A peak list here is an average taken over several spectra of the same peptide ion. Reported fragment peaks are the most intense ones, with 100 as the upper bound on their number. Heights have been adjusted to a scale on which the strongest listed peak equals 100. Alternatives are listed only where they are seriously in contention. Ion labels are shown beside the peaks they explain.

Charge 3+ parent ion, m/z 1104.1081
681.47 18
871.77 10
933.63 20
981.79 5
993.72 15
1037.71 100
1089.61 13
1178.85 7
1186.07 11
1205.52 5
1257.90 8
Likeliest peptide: not identified

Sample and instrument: Sample organism: Arabidopsis thaliana. Fragmentation method: CID. Fragment masses are of low resolution, good to about 0.5 m/z.